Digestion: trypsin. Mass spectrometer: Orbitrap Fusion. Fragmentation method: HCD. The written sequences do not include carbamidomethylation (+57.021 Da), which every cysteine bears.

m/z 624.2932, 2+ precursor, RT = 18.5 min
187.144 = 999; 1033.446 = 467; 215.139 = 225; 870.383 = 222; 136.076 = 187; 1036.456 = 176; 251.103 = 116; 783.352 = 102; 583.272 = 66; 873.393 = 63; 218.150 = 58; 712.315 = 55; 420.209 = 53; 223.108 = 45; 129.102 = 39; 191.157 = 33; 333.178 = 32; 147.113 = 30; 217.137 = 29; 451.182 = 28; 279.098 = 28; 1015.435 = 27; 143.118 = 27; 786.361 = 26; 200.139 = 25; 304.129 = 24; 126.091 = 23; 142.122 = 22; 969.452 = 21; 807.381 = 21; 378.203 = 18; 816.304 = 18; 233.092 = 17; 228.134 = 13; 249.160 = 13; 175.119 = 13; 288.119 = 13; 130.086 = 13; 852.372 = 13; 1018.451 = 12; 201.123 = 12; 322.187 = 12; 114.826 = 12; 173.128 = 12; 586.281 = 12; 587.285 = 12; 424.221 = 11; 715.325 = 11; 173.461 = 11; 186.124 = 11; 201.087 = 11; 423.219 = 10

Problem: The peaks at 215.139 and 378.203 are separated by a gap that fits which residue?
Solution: The residue mass of tyrosine (Y) is 163.063, which matches the gap of 163.064.

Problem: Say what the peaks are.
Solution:
- 147.113: y1
- 218.150: y2
- 333.178: y3
- 420.209: y4
- 583.272: y5
- 712.315: y6
- 783.352: y7
- 870.383: y8
- 1033.446: y9
- 215.139: b2
- 378.203: b3
- 129.102: y1-18
- 130.086: y1-17
- 200.139: y2-18
- 201.123: y2-17
- 852.372: y8-18
- 1015.435: y9-18
- 187.144: a2
- 201.087: AE internal
- 223.108: YS-28 internal
- 233.092: YS-18 internal
- 251.103: YS internal
- 288.119: SAE internal
- 451.182: YSAE internal
- 136.076: Y immonium

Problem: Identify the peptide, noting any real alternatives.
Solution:
* TIYSAEYSDAK (0.99)

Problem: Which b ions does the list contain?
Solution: b2 and b3.

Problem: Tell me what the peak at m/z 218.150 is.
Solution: It is y2 at m/z 218.150: the last 2 residues (AK), charge 1+.

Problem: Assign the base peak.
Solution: The peak at m/z 187.144 is a2: the first 2 residues (TI), charge 1+, minus CO.